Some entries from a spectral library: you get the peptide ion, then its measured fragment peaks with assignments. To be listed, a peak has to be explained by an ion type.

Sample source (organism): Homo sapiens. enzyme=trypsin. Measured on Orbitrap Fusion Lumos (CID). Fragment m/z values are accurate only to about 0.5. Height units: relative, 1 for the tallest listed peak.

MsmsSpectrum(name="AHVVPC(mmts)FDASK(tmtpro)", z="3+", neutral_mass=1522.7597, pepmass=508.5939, mz_values=[305.20,407.21,408.23,451.30,452.32,458.39,493.88,502.62,528.37,537.35,559.44,609.39,653.25,706.40,800.31,801.31,915.38,916.42,986.38,987.40], intensity_values=[0.087,0.086,0.017,0.613,0.134,0.187,0.848,1.000,0.175,0.563,0.038,0.036,0.025,0.020,0.038,0.012,0.105,0.037,0.027,0.014], assignment=["y3^2+","b4","b4 isotope","y1","y1 isotope","b8^2+","b9^2+","precursor-H2O^3+","b10-H2O^2+","b10^2+","y7^2+","y3","b6","y4-H2O","b7","b7 isotope","b8","b8 isotope","b9","b9 isotope"])
Confidence in the match: 99%